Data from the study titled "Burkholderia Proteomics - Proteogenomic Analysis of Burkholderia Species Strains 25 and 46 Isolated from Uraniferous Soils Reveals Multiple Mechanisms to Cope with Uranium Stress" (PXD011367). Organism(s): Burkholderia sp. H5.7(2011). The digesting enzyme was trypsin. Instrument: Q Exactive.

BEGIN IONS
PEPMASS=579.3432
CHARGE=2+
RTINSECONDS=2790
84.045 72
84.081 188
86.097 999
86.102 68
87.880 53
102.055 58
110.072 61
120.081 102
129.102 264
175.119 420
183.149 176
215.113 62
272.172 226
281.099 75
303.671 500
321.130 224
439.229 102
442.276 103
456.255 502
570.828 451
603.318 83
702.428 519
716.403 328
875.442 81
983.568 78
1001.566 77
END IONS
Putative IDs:
* RALDFLPLGR (0.99)
PTMs: none; Molecular formula: C53H88N16O13; Backbone bonds with an ion: 5 of 9; Measured neutral mass: 1156.672 Da
Interpreted peaks:
| m/z | ion |
|---|---|
| 175.119 | y1 |
| 442.276 | y4 |
| 702.428 | y6 |
| 1001.566 | y9 |
| 456.255 | b4 |
| 603.318 | b5 |
| 716.403 | b6 |
| 983.568 | b9 |
| 215.113 | y2-NH3 |
| 439.229 | b4-NH3 |
| 570.828 | parent-NH3++ |
| 86.097 | L/I immonium |
| 120.081 | F immonium |